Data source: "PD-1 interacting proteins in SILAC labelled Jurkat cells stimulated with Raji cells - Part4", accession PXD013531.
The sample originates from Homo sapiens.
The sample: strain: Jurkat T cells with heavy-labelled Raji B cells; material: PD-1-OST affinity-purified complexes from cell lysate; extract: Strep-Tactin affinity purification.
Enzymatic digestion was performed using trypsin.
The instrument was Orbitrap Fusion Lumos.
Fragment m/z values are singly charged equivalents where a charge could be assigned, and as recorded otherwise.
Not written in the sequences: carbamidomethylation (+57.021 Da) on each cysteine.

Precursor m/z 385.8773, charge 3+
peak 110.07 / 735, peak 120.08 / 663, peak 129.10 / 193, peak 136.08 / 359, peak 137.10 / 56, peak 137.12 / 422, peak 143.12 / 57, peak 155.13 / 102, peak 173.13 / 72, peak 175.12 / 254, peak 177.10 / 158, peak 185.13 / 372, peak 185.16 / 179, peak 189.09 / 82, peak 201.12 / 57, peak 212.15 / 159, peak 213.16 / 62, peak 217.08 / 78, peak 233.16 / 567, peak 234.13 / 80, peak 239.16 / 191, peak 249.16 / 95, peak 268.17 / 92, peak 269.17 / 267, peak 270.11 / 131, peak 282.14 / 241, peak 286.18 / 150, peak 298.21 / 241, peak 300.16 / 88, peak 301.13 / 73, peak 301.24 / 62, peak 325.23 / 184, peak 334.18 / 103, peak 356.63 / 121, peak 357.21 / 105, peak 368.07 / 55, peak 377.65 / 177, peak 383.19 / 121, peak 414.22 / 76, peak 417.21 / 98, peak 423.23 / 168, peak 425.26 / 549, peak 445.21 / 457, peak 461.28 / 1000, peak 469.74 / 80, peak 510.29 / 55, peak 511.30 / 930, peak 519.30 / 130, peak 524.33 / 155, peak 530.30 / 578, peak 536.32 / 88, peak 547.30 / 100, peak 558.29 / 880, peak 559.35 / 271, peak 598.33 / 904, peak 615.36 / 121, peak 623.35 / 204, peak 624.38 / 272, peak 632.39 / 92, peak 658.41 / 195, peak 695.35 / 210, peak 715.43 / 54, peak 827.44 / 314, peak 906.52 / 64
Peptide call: R[Label:13C(6)15N(4)]DYLHYIR[Label:13C(6)15N(4)] (confidence 99%)
PTMs: a heavy SILAC label on R1 and a heavy SILAC label on R8 | Chemical formula: C40[13C]12H78N8[15N]8O13 | Precursor mass error: +0.1 ppm | Matched intensity: 40% | Source protein: Small ribosomal subunit protein uS17 (RPS11, P62280) | Protein's organism: Homo sapiens | Order taken from the database: R1-D2
Assignments:
peak 110.07 / 735 <Imm-H>, peak 120.08 / 663 <n/a>, peak 129.10 / 193 <n/a>, peak 136.08 / 359 <Imm-Y>, peak 137.10 / 56 <n/a>, peak 137.12 / 422 <n/a>, peak 143.12 / 57 <n/a>, peak 155.13 / 102 <n/a>, peak 173.13 / 72 <n/a>, peak 175.12 / 254 <n/a>, peak 177.10 / 158 <n/a>, peak 185.13 / 372 <y1>, peak 185.16 / 179 <n/a>, peak 189.09 / 82 <n/a>, peak 201.12 / 57 <n/a>, peak 212.15 / 159 <n/a>, peak 213.16 / 62 <n/a>, peak 217.08 / 78 <n/a>, peak 233.16 / 567 <n/a>, peak 234.13 / 80 <n/a>, peak 239.16 / 191 <n/a>, peak 249.16 / 95 <n/a>, peak 268.17 / 92 <n/a>, peak 269.17 / 267 <n/a>, peak 270.11 / 131 <n/a>, peak 282.14 / 241 <b2>, peak 286.18 / 150 <n/a>, peak 298.21 / 241 <y2>, peak 300.16 / 88 <n/a>, peak 301.13 / 73 <n/a>, peak 301.24 / 62 <n/a>, peak 325.23 / 184 <n/a>, peak 334.18 / 103 <n/a>, peak 356.63 / 121 <n/a>, peak 357.21 / 105 <n/a>, peak 368.07 / 55 <n/a>, peak 377.65 / 177 <n/a>, peak 383.19 / 121 <n/a>, peak 414.22 / 76 <n/a>, peak 417.21 / 98 <a3>, peak 423.23 / 168 <n/a>, peak 425.26 / 549 <n/a>, peak 445.21 / 457 <b3>, peak 461.28 / 1000 <y3>, peak 469.74 / 80 <n/a>, peak 510.29 / 55 <n/a>, peak 511.30 / 930 <n/a>, peak 519.30 / 130 <n/a>, peak 524.33 / 155 <n/a>, peak 530.30 / 578 <a4>, peak 536.32 / 88 <n/a>, peak 547.30 / 100 <n/a>, peak 558.29 / 880 <b4>, peak 559.35 / 271 <n/a>, peak 598.33 / 904 <y4>, peak 615.36 / 121 <n/a>, peak 623.35 / 204 <n/a>, peak 624.38 / 272 <n/a>, peak 632.39 / 92 <n/a>, peak 658.41 / 195 <n/a>, peak 695.35 / 210 <b5>, peak 715.43 / 54 <n/a>, peak 827.44 / 314 <n/a>, peak 906.52 / 64 <n/a>